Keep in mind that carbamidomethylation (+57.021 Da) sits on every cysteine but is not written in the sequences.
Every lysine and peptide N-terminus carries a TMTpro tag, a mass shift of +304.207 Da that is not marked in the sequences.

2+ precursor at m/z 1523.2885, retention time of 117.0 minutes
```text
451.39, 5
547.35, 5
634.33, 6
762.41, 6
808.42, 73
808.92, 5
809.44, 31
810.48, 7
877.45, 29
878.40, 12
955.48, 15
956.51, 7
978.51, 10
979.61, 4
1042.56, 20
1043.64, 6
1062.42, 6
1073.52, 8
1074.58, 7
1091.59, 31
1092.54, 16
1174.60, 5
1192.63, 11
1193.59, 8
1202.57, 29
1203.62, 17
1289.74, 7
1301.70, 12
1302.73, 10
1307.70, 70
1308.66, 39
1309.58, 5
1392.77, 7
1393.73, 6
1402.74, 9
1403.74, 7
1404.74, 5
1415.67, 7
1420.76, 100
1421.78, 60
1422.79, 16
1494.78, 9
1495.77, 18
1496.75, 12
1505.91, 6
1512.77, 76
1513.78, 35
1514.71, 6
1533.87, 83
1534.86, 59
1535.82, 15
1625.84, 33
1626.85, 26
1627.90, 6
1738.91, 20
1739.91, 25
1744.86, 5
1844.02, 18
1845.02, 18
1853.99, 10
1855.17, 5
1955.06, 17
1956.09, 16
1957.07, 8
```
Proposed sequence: ELSQDTITDLLPNVCSFPMEK
Chance of being right: 0.99
Close rivals: none
Modifications: only the fixed ones
Cleavages seen: 17 of 20
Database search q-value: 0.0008
Protein: Serine peptidase inhibitor, Kunitz type 3 (SPINT3, G7N4Q1)
Protein's organism: Macaca mulatta
Observed mass: 3044.562 Da
Order taken from the database: E1-L2, P18-E20
Fragment annotation:
m/z 1420.76: b10
m/z 1533.87: b11
m/z 1512.77: y10
m/z 808.42: y4
m/z 1307.70: b9
m/z 1421.78: b10 iso1
m/z 1534.86: b11 iso1
m/z 1308.66: b9 iso1
m/z 1513.78: y10 iso1
m/z 1625.84: y11
m/z 1091.59: b7
m/z 1202.57: y7
m/z 877.45: b5
m/z 1626.85: y11 iso1
m/z 1739.91: y12 iso1
m/z 1738.91: y12
m/z 1042.56: y6
m/z 1845.02: b14 iso1
m/z 1495.77: y10-NH3
m/z 1844.02: b14
m/z 1203.62: y7 iso1
m/z 1955.06: y14
m/z 1092.54: b7 iso1
m/z 1956.09: y14 iso1
m/z 955.48: y5
m/z 1301.70: y8
m/z 878.40: b5 iso1
m/z 1496.75: y10-NH3 iso1
m/z 1192.63: b8
m/z 978.51: b6
m/z 1853.99: y13
m/z 1302.73: y8 iso1
m/z 1402.74: b10-H2O
m/z 1494.78: y10-H2O
m/z 1073.52: b7-H2O
m/z 1193.59: b8 iso1
m/z 956.51: y5 iso1
m/z 1289.74: b9-H2O
m/z 1392.77: a10
m/z 1415.67: y9
m/z 1505.91: a11
m/z 1043.64: y6 iso1
m/z 634.33: b3
m/z 762.41: b4
m/z 1744.86: b13
m/z 547.35: b2
m/z 1174.60: b8-H2O
m/z 451.39: y1
m/z 1855.17: y13 iso1
m/z 979.61: b6 iso1

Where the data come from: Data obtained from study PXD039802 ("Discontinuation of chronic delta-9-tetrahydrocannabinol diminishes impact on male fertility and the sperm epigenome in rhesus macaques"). The sample was taken from Macaca mulatta. Seminal fluid proteins digested on S-Trap micro with trypsin, labelled with TMTpro 18-plex in two plexes with pooled references; 2D reversed-phase fractionation (20 fractions), 140-min LC, Orbitrap Fusion SPS-MS3. The sample: run type: fraction series; material: seminal fluid; mixed conditions: pre-THC, moderate THC, heavy THC and post-discontinuation samples plus pooled reference. Protease for the digest: trypsin. Instrument: Orbitrap Fusion. Fragment masses are of low resolution, good to about 0.5 m/z.